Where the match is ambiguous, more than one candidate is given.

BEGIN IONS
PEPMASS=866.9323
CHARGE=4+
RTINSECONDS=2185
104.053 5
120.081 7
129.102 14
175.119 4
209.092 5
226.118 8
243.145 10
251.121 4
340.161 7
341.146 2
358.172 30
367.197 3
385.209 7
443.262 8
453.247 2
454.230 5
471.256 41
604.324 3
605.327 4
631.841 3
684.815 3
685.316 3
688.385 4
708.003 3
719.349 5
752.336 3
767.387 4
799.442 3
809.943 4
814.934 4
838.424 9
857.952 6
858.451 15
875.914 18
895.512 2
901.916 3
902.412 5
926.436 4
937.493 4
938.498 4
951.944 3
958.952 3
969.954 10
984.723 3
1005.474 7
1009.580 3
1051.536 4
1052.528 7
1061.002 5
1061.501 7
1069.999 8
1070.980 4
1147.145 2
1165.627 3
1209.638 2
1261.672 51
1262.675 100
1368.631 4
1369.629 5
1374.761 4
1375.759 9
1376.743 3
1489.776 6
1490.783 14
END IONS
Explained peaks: 104.05: imm M; 175.12: y1; 605.33: b11-H2O 2+; 719.35: y12 2+; 799.44: b7; 857.95: b16 2+; 875.91: y15 2+; 926.44: y16 2+; 969.95: y17 2+; 1005.47: y18 2+; 1009.58: b9; 1061.00: y19-H2O 2+; 1061.50: y19-H2O 2+ M+1; 1070.00: y19 2+; 1209.64: b11-H2O
Putative peptide: AKPIM[+15.9949]LEPIMSVEASTPTDYQGDIMGDLNRR
Probability: 90%
Mods: oxidation on M5; Chemical formula: C147H242N40O50S3; Monoisotopic mass: 3463.6786 Da; Precursor error: +6.2 ppm; Matched intensity: 17%; Backbone bonds with an ion: 9 of 30; Protein's organism: Akkermansia muciniphila; Measured neutral mass: 3463.700 Da
Likely also present: NKDIPLNVAYAMLNR, charge 2, m/z 866.47; its peaks: 243.15: b2; 358.17: b3; 471.26: b4; 604.32: y5; 767.39: y6; 838.42: y7; 937.49: y8; 1051.54: y9; 1261.67: y11; 1374.76: y12

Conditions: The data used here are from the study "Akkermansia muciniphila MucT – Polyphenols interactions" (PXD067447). The sample material stems from Akkermansia muciniphila ATCC BAA-835. Recorded for this sample: strain: MucT (ATCC BAA-835); material: cells; medium: basal medium; treatment: vehicle control; time: 21 h. Digestion of the proteins employed trypsin. Acquisition details: instrument Orbitrap Exploris 480, fragmentation HCD.